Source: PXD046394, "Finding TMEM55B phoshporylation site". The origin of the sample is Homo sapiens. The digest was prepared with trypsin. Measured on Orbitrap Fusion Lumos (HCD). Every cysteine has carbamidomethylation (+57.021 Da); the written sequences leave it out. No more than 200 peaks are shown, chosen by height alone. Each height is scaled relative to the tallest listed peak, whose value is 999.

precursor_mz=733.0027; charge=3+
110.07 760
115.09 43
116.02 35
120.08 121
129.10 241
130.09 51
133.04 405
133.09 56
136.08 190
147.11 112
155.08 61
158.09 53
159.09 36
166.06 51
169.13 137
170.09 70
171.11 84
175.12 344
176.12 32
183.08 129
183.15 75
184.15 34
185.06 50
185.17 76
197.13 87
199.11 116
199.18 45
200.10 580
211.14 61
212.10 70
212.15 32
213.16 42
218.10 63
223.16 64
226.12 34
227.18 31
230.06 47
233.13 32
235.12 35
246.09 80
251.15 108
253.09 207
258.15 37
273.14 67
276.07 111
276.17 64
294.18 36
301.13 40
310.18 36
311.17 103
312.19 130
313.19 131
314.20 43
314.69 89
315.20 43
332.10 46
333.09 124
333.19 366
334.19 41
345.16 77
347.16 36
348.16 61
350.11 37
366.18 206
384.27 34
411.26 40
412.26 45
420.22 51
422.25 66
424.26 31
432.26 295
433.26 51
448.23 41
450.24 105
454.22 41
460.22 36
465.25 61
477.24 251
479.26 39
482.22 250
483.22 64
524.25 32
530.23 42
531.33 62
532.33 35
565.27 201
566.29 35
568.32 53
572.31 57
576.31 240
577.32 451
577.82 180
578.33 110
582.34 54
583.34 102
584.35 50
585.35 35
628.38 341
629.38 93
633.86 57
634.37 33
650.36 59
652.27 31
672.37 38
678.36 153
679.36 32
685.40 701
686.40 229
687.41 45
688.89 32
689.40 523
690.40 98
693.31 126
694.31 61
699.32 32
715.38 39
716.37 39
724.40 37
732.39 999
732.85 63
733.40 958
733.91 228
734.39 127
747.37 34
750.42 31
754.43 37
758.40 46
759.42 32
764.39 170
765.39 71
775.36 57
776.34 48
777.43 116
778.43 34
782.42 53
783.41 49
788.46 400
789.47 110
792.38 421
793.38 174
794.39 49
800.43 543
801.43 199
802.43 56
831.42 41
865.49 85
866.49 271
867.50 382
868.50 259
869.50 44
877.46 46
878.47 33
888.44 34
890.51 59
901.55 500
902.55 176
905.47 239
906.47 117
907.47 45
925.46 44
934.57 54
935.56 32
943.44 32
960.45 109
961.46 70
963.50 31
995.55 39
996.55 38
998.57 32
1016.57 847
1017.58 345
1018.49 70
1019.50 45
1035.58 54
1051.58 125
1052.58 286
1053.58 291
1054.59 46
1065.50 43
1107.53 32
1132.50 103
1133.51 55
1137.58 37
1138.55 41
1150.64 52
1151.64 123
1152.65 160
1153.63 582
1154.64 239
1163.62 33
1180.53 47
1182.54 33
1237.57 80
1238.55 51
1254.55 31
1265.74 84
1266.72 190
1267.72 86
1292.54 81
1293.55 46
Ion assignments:
y1: 175.12
y2: 276.17
y3: 333.19
y4: 432.26
y5: 531.33
y6: 628.38
y6(2+): 314.69
y7: 685.40
y8: 800.43
y9: 960.45
y11: 1132.50
y12: 1292.54
b2: 246.09
b3: 345.16
b4: 482.22
b6: 693.31
b6(2+): 347.16
b7: 792.38
b8: 905.47
b9: 1065.50
b10: 1180.53
y1-NH3: 158.09
y8-H2O: 782.42
y8-NH3: 783.41
b7-NH3: 775.36
b8-NH3: 888.44
b9-H2O(2+): 524.25
a2: 218.10
a4: 454.22
a7: 764.39
internal-VGT: 258.15
internal-PNV: 311.17
internal-CDG: 333.09
internal-PNVI: 424.26
internal-VHPN: 448.23
imm H: 110.07
imm C(cam): 133.04
y1+i: 176.12
y3+i: 334.19
y4+i: 433.26
b4+i: 483.22
y6+i: 629.38
y7+i: 686.40
y7+2i: 687.41
b6+i: 694.31
a7+i: 765.39
b7+i: 793.38
b7+2i: 794.39
y8+i: 801.43
y8+2i: 802.43
b8+i: 906.47
b8+2i: 907.47
y9+i: 961.46
y11+i: 1133.51
y12+i: 1293.55
Match: NMVHPNVICDGCN(deam)GPVVGTR
Probability: 99%
Other contenders: none
Molecular formula: C89H145N29O30S3; Explained intensity: 32%; Backbone bonds with an ion: 17 of 19; Species: Homo sapiens; Residues whose order the peaks leave open: N1-M2, P5-N6